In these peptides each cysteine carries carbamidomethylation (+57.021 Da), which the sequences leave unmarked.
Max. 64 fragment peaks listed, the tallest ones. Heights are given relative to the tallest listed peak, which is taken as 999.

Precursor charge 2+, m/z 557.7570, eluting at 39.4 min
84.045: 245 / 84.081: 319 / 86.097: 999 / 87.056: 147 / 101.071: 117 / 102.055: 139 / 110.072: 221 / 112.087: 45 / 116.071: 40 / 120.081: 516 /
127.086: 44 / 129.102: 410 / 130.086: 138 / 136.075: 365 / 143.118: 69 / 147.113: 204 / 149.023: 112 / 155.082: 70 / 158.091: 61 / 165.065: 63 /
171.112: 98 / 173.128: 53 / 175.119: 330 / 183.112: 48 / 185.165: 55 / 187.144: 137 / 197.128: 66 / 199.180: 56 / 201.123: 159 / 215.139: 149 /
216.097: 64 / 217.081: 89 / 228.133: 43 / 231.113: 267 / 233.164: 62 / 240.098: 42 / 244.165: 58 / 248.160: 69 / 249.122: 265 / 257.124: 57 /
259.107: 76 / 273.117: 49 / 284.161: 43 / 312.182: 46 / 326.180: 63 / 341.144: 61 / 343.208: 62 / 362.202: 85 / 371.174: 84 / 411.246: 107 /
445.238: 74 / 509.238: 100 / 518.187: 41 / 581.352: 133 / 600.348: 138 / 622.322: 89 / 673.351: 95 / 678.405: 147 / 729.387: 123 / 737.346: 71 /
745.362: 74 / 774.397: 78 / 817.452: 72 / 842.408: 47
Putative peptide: EFTDLM[Oxidation]NTK (99%)
Modified residues: oxidation on M6
Chemical formula: C47H75N11O18S
Calculated mass: 1113.5012 Da
Precursor error: -1.6 ppm
Backbone bonds with an ion: 6 of 8
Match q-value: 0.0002
Taxon: Schistosoma mansoni
Order not shown by the fragments: E1-T3
Marked peaks: y1 147.113, y2 248.160, y3 362.202, y4 509.238, y5 622.322, y6 737.346, y1-H2O 129.102, y1-NH3 130.086, y4-CH4SO 445.238, y6-CH4SO 673.351, y7-CH4SO 774.397, b2-H2O 259.107, a1 102.055, a2 249.122, Imm-E-H2O 84.045, Imm-K-NH3 84.081, Imm-L/I 86.097, Imm-N 87.056, Imm-F 120.081

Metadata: Organism of origin: Schistosoma mansoni. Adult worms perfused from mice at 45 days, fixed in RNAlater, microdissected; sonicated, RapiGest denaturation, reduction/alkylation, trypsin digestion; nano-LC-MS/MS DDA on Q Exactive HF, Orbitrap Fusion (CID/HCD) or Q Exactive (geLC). Sample details: material: male posterior third (back end); time: adult, 45 days after mouse infection; sex: male. Proteins were cut into peptides with trypsin.